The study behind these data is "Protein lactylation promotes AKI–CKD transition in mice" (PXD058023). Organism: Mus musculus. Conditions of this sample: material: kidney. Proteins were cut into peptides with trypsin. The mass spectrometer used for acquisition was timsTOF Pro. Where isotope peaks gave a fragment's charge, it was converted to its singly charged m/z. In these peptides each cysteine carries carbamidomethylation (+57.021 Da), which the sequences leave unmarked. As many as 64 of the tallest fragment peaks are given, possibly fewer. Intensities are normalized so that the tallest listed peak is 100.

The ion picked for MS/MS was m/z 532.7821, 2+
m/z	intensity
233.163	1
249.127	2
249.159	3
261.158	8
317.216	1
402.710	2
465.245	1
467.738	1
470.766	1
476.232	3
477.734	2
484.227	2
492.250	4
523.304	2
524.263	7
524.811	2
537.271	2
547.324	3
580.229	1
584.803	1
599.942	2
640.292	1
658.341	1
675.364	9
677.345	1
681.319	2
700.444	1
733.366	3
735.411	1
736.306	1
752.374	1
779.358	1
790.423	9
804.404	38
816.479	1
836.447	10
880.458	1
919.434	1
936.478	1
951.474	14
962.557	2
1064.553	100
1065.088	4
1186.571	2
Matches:
* LFEEKANK[hydroxyisobutyryl]: low, 55%
* LFEEK[hydroxyisobutyryl]ANK: very low, 30%
Protein match: Arginine--tRNA ligase, cytoplasmic (Rars1, Q9D0I9); Species: Mus musculus; Neutral mass: 1063.550 Da
Marked peaks for the first candidate:
675.364 y5
804.404 y6
402.710 y6++
951.474 y7
261.158 b2
658.341 y5-NH3
233.163 a2
524.263 precursor-NH3++
1064.553 precursor